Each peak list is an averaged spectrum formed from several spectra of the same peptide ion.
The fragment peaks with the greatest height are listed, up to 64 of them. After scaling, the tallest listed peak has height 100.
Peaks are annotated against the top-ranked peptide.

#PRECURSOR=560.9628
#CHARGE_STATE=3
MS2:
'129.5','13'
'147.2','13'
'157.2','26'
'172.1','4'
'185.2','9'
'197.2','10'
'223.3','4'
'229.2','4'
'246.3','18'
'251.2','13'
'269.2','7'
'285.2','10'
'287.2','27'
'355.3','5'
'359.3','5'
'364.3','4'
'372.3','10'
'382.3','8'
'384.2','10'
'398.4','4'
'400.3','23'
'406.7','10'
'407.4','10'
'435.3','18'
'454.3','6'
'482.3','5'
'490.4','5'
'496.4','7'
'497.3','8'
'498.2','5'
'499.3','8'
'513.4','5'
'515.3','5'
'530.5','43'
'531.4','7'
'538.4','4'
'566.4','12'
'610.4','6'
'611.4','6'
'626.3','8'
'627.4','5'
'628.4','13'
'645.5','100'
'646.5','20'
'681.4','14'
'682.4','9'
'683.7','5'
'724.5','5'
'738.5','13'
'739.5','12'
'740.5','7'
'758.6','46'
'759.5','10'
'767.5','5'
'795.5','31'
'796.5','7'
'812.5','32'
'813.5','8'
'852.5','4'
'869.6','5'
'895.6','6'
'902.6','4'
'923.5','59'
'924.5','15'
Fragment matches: y1 147.2, y2 246.3, y3 359.3, y5 530.5, y6 645.5, y7 758.6, b2 185.2, b5 566.4, b6 681.4, b7 738.5, b8 795.5, b8^2 398.4, b9 923.5, y5-17 513.4, y6-17 628.4, y8-17 869.6, a2 157.2, a4 407.4, a5 538.4, y5+i 531.4, y6+i 646.5, y7+i 759.5, b9+i 924.5
Best candidate: ALLHMDGGQIDGNIVK
ID confidence: 0.99
PTMs: none
Chemical formula: C72H121N21O23S
Theoretical neutral mass: 1679.8665 Da
Cleavages seen: 11 of 15
Residues the ladder does not order: A1-L2, L3-M5, G12-N13

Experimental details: Species of origin: Zea mays. MS/MS fragmentation: HCD. The fragment scans are low resolution (about ±0.5 m/z).